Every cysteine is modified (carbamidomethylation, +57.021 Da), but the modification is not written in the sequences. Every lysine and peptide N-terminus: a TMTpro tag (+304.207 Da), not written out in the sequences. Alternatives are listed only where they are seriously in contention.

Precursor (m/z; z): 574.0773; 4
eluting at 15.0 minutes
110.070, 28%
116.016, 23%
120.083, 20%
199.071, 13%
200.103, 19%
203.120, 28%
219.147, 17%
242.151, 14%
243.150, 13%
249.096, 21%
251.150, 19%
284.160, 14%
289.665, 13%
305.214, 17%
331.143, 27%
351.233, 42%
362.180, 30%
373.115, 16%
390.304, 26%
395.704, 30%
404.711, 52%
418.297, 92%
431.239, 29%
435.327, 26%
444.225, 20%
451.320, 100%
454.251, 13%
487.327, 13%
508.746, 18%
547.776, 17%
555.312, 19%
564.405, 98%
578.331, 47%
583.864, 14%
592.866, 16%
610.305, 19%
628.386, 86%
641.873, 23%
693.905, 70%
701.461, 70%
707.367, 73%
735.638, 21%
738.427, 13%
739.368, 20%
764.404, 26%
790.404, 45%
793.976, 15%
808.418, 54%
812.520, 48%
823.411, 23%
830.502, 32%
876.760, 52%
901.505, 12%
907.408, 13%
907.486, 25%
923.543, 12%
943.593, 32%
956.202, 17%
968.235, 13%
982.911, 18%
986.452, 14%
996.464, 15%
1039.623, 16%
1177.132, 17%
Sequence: LCETVMAQILEHLK (confidence 0.99)
Formula: C89[13C]14H175N21[15N]4O28S2
Calculated monoisotopic mass: 2292.2831 Da
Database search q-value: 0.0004
Taxon: Homo sapiens
Order not fixed by the main ion series: Q8-I9
Ion assignments: {"110.07": "imm(H)", "200.10": "int. AQ", "242.15": "int. QI", "251.15": "int. HL", "305.21": "tag ion", "331.14": "int. MAQ", "351.23": "y3 2+", "390.30": "a1", "418.30": "b1", "444.23": "int. MAQI", "451.32": "y1", "564.41": "y2", "578.33": "b2", "583.86": "y7-H2O 2+", "592.87": "y7 2+", "628.39": "y8 2+", "693.91": "y9 2+", "701.46": "y3", "707.37": "b3", "790.40": "b4-H2O", "793.98": "y11 2+", "808.42": "b4", "830.50": "y4", "907.49": "b5", "943.59": "y5"}

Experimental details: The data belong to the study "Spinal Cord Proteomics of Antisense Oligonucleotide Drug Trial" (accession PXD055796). The analysed material came from Homo sapiens. Conditions of this sample: run type: fraction series; material: spinal cord tissue; extract: high-pH reversed-phase peptide fraction; fraction: 28. Digestion was done with trypsin. The fragmentation method was HCD, and the measurements were made on Orbitrap Astral.